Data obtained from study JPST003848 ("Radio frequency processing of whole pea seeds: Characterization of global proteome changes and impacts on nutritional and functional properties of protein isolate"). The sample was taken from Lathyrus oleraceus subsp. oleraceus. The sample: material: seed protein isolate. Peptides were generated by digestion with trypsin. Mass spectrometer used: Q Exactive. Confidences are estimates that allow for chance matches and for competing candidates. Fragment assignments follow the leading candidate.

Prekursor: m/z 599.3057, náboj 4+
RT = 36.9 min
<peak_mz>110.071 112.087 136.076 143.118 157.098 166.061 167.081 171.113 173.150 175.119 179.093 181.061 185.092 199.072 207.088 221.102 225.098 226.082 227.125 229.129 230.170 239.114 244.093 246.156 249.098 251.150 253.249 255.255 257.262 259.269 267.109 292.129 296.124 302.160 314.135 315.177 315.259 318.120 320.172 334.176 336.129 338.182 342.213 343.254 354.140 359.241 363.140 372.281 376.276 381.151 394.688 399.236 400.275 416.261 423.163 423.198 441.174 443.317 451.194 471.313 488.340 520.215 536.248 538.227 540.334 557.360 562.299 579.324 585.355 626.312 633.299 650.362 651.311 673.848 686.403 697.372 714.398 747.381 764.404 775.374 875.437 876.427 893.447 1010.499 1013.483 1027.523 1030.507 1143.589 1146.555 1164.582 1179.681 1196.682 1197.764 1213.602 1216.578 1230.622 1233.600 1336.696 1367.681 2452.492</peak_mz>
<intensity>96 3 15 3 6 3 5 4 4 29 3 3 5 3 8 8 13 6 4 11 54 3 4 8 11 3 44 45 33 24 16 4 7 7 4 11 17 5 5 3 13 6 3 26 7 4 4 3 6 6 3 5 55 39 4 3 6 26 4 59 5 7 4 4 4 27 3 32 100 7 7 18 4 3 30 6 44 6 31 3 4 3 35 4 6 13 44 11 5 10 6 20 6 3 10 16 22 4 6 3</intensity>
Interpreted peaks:
ion	m/z
y(1) +R	175.119
y(2) +A	246.156
y(3) +L	359.241
y(4) +G	416.261
y(5) +Y	579.324
y(6) +A	650.362
y(7) +N	764.404
y(8) +E	893.447
y(9) +H	1030.507
y(10) +I	1143.589
y(11) +S	1230.622
y(12) +H	1367.681
b(1) +[TMT6plex]-I	343.254
b(2) +G	400.275
b(3) +A	471.313
b(4) +N	585.355
b(5) +E	714.398
b(8) +PSE	1027.523
b(9) +H	1164.582
b(10)++ +S	626.312
y(2)-NH3	229.129
y(3)-NH3	342.213
y(4)-NH3	399.236
y(5)-NH3	562.299
y(7)-NH3	747.381
y(8)-H2O	875.437
y(8)-NH3	876.427
y(9)-NH3	1013.483
y(11)-NH3	1213.602
b(5)-NH3	697.372
b(8)-NH3	1010.499
b(10)-H2O	1233.600
b(11)-H2O++	673.848
a(1)	315.259
a(2)	372.281
a(3)	443.317
a(4)	557.360
a(5)	686.403
internal GL-CO	143.118
internal PS-CO	157.098
internal PS-H2O	167.081
internal GL	171.113
internal PS	185.092
internal HS-H2O	207.088
internal HS	225.098
internal NE-H2O	226.082
internal EH-CO	239.114
internal NE	244.093
internal EH-H2O	249.098
internal IH	251.150
internal EH	267.109
internal AYG	292.129
internal EPS-H2O	296.124
internal EPS	314.135
internal HSI-H2O	320.172
internal YGL	334.176
internal SEH-H2O	336.129
internal HSI	338.182
internal SEH	354.140
internal HEN-H2O	363.140
internal HEN	381.151
internal SEHS	441.174
internal PSEH	451.194
internal PSEHS	538.227
internal PSEHSI	651.311
Imm-H	110.071
Imm-R-NH3	112.087
Imm-Y	136.076
cleaved tag	230.170
Call: [TMT6plex]-IGANEPSEHSIHENAYGLAR
Match probability: 99%
Also possible: -
Calculated monoisotopic mass: 2393.1927 Da; Error: +0.4 ppm; Explained intensity: 79%; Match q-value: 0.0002